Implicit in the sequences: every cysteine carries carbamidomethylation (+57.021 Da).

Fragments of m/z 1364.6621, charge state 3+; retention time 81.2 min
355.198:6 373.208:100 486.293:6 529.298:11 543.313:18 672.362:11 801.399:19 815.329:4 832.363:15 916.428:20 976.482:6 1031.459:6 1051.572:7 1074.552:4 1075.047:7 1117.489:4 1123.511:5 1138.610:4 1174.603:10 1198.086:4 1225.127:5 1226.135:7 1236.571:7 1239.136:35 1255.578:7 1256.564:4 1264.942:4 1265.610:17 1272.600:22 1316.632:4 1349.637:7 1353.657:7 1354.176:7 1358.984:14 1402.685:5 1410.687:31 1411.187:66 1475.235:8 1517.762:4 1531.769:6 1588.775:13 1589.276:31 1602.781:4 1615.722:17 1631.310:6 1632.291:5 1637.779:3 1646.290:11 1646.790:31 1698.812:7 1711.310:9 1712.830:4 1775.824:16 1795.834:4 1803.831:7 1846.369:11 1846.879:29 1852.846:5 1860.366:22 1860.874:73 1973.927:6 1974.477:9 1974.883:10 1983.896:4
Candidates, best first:
1. ALDRCSEGSFLLTTFPRPVTVEPMDQLDDEEGLPEK | 90%
Chemical formula: C177H279N45O62S2
Theoretical neutral mass: 4090.9504 Da
Precursor error: +3.4 ppm
Intensity explained: 74%
Bond coverage: 17 of 35
Source protein: Non-POU domain-containing octamer-binding protein (NONO, Q15233)
Taxon: Homo sapiens
Labelled peaks: y_3 (373.208) | y_4 (486.293) | y_5 (543.313) | y_6 (672.362) | y_7 (801.399) | y_8 (916.428) | y_9 (1031.459) | y_11 (1272.600) | y_14 (1615.722) | y_33^3+ (1264.942) | b_7 (832.363) | b_11 (1236.571) | b_12 (1349.637) | b_15 (1698.812) | b_17^2+ (976.482) | b_19^2+ (1074.552) | b_21^2+ (1174.603) | b_22^2+ (1239.136) | b_25^2+ (1410.687) | b_28^2+ (1588.775) | b_29^2+ (1646.290) | b_32^2+ (1803.831) | b_33^2+ (1860.366) | y_3-18 (355.198) | y_11-17 (1255.578) | b_7-17 (815.329) | b_29-17^2+ (1637.779) | precursor-17^3+ (1358.984) | b_19^2+ M+1 (1075.047) | b_25^2+ M+1 (1411.187) | b_28^2+ M+1 (1589.276) | b_29^2+ M+1 (1646.790) | b_33^2+ M+1 (1860.874)

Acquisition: Organism of origin: Homo sapiens. Sample conditions: strain: U2OS; treatment: hydroxyurea; time: 2 h; extract: His10-SUMO-2 conjugate purification (denaturing). Peptides were generated by digestion with trypsin. Fragmented by HCD.